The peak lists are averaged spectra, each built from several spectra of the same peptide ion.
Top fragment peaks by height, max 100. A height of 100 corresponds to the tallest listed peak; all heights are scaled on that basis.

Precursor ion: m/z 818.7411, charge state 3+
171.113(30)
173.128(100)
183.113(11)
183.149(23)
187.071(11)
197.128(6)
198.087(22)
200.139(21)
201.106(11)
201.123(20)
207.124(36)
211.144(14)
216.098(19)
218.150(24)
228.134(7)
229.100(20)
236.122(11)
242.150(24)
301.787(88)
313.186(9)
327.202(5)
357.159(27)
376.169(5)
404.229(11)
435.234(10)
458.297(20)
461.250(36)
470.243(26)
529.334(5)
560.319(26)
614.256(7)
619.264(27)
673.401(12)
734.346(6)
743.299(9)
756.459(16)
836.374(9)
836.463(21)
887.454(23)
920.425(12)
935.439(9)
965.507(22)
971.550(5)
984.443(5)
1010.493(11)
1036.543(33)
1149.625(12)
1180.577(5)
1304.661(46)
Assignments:
- y2, 218.150
- y3, 404.229
- y4, 461.250
- y5, 560.319
- y6, 673.401
- y7, 836.463
- y8, 965.507
- y9, 1036.543
- y10, 1149.625
- y17²⁺, 1010.493
- b2, 201.123
- b4, 435.234
- y2-H2O, 200.139
- b2-H2O, 183.113
- a2, 173.128
- int. QLA, 313.186
- int. PSYHE, 614.256
- int. PSYHEE, 743.299
Candidate: SIPHPSYHEEQLAEYIVGWAK 0.99
Formula: C114H164N28O33; Backbone bonds with an ion: 11 of 20; Source protein: Cytosol non-specific dipeptidase (pepD, P15288); Protein positions: 21-41; Taxon: Escherichia coli

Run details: The sample was sourced from Escherichia coli. The fragmentation method was HCD.